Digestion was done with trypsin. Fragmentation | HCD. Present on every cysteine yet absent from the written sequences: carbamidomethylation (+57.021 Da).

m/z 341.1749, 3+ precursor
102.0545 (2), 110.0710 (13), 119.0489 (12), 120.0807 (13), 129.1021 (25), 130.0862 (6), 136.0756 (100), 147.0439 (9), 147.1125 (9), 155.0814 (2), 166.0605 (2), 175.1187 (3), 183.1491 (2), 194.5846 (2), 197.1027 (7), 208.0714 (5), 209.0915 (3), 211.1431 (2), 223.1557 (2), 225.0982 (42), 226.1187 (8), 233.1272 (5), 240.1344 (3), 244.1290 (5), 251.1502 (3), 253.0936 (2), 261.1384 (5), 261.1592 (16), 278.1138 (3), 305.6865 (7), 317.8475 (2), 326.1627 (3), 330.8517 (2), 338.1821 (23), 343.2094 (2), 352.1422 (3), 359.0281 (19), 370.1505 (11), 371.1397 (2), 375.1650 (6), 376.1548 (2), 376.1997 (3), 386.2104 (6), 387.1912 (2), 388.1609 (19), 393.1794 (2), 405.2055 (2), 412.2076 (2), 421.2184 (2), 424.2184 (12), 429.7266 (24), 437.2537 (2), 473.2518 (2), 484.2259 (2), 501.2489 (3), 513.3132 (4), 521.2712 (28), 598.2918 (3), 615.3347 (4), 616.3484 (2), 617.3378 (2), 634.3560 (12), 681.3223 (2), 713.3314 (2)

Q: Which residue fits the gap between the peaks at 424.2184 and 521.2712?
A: Gap 97.0528: proline (P), residue mass 97.0528.

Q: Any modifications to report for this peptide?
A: Nope.

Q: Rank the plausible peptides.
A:
1) YSHLPYNK [99%]

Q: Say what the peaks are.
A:
ion	m/z
Y immonium	136.0756
int. SH	225.0982
y4	521.2712
y1-H2O	129.1021
y7²⁺	429.7266
int. SHL	338.1821
b3	388.1609
H immonium	110.0710
y5	634.3560
y3	424.2184
b3-H2O	370.1505
y1	147.1125
int. SH-CO	197.1027
y6²⁺	386.2104
y1-NH3	130.0862
int. PYN	375.1650
y2-NH3	244.1290
y4²⁺	261.1384
b5	598.2918
b4	501.2489
int. HL	251.1502
int. YN	278.1138
b3²⁺	194.5846
int. LP-CO	183.1491
a4	473.2518
int. LP	211.1431
int. HL-CO	223.1557

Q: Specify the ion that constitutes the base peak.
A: That's Y immonium at m/z 136.0756, in other words the immonium ion of tyrosine.